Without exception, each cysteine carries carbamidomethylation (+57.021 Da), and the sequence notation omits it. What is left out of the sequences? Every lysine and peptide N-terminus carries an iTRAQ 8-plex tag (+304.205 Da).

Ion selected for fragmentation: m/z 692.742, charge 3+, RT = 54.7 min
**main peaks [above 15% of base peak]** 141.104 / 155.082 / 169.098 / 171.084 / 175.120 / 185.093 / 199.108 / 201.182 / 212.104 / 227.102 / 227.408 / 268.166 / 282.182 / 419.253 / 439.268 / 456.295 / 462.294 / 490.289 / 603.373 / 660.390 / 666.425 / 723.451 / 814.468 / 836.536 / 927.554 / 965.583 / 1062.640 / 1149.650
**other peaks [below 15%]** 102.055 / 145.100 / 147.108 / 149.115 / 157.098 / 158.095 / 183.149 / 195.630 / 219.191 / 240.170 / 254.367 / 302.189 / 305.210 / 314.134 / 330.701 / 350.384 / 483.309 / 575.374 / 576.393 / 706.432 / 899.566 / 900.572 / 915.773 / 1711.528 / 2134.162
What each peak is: {"102.055": "imm(E)", "155.082": "internal-GP", "157.098": "internal-SP-CO", "158.095": "y1-NH3", "169.098": "internal-PA", "175.120": "y1", "185.093": "internal-SP", "199.108": "internal-PE-CO", "212.104": "internal-GPG", "227.102": "internal-PE", "268.166": "internal-LGP", "282.182": "internal-LPA", "305.210": "cleaved tag", "314.134": "internal-SPE", "419.253": "b1", "439.268": "y4-NH3", "456.295": "y4", "462.294": "a2", "490.289": "b2", "575.374": "a3", "603.373": "b3", "660.390": "b4", "666.425": "y6", "706.432": "y7-NH3", "723.451": "y7", "814.468": "b6", "836.536": "y8", "927.554": "b7", "965.583": "y9", "1062.640": "y10", "1149.650": "y11"}
Putative peptide: NALGPGLSPELGPLPALR
Conf.: 0.99
Also possible: none found
Molecular formula: C87[13C]7H158N25[15N]O26; Monoisotopic mass: 2075.2046 Da; Explained intensity: 82%; Backbone bonds with an ion: 13 of 17; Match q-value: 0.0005; Order not fixed by the main ion series: P5-G6, P13-L14, P15-L17

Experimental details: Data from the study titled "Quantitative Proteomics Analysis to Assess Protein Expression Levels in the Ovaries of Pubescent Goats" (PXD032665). Sample: Capra hircus. Conditions of this sample: strain: Anhui white goat; material: ovary; itraq mix: prepubertal and pubertal ovaries. Peptides were produced with trypsin as the protease. Instrument of acquisition: Q Exactive HF.